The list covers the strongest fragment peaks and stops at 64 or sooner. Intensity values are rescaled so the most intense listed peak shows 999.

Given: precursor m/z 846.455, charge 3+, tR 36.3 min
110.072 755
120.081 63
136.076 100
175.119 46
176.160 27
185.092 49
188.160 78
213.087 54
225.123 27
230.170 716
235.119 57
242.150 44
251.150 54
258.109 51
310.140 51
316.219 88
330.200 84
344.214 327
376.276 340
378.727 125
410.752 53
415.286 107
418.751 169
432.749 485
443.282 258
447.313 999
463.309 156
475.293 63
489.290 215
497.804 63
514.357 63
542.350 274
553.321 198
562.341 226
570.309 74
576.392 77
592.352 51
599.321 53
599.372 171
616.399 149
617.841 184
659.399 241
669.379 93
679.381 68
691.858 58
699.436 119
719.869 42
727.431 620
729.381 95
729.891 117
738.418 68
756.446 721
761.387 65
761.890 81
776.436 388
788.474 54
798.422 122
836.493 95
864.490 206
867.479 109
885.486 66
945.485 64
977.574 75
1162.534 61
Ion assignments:
| m/z | ion |
|---|---|
| 376.276 | y1 |
| 447.313 | y2 |
| 562.341 | y3 |
| 659.399 | y4 |
| 330.200 | y4 2+ |
| 756.446 | y5 |
| 378.727 | y5 2+ |
| 885.486 | y6 |
| 344.214 | b1 |
| 443.282 | b2 |
| 542.350 | b3 |
| 599.372 | b4 |
| 727.431 | b5 |
| 864.490 | b6 |
| 432.749 | b6 2+ |
| 977.574 | b7 |
| 489.290 | b7 2+ |
| 553.321 | b8 2+ |
| 617.841 | b9 2+ |
| 719.869 | b11 2+ |
| 867.479 | y6-H2O |
| 570.309 | y9-NH3 2+ |
| 761.387 | b12-H2O 2+ |
| 316.219 | a1 |
| 415.286 | a2 |
| 514.357 | a3 |
| 699.436 | a5 |
| 836.493 | a6 |
| 185.092 | PD-CO internal |
| 213.087 | PD internal |
| 242.150 | LQ internal |
| 251.150 | HL internal |
| 258.109 | QE internal |
| 310.140 | PPD internal |
| 110.072 | immonium H |
| 230.170 | tag ion |
| 761.890 | b12-H2O 2+ iso1 |
Best hit: [TMT6plex]-NVVGQHLQEM[Oxidation]GTIEPPDAK[TMT6plex]
ID confidence: near certain
PTMs: a TMT 6/10/11-plex tag on the N-terminus, oxidation on M10 and a TMT 6/10/11-plex tag on K19 | Calculated monoisotopic mass: 2536.3361 Da | Intensity explained: 78% | Bonds covered: 16 of 18 | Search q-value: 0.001 | Measured neutral mass: 2536.343 Da | Stretches of unproven order: M10-G11, T12-I13

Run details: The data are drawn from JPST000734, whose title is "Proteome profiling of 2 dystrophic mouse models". The material is from Mus musculus. Sample details: strain: C57BL/6 background; material: tibialis anterior muscle; health: mixed: healthy and Duchenne muscular dystrophy models; time: 16 weeks of age; multiplexed genotypes: wild type, mdx, mdx52 (3 mice each); fraction: IEF fraction 67. Proteolysis was carried out with trypsin. The instrument was Q Exactive, and the fragmentation method was HCD.